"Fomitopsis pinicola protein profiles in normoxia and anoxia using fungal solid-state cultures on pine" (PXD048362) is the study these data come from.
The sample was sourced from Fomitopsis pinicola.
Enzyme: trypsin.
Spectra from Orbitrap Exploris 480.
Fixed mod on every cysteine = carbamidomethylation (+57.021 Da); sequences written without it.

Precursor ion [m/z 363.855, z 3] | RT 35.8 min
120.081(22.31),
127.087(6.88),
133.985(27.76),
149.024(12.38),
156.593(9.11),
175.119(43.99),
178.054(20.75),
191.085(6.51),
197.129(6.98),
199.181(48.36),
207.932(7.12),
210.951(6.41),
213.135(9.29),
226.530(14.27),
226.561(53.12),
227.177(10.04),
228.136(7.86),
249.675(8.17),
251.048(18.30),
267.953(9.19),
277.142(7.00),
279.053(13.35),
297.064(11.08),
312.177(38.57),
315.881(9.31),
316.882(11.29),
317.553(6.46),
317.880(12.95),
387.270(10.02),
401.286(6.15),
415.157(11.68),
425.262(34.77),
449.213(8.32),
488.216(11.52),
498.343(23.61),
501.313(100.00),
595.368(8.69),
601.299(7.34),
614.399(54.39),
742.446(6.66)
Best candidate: M[Oxidation]AEFGILHR, 99%
Chemical formula: C48H76N14O13S
Monoisotopic mass: 1088.5437 Da
Share of listed intensity explained: 27%
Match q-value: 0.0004
Protein: Probable threonine--tRNA ligase, cytoplasmic (FOMPIDRAFT_1026618, S8F2H6)
Residues: 432-440
Precursor neutral mass: 1088.543 Da
Order not shown by the fragments: M1-F4, G5-I6
Marked peaks: 120.08 imm(F) | 156.59 y2++ | 175.12 y1 | 191.09 a2 | 213.14 y3++ | 312.18 y2 | 425.26 y3 | 449.21 b8-H2O++ | 488.22 b5-CH4SO | 595.37 y5 | 601.30 b6-CH4SO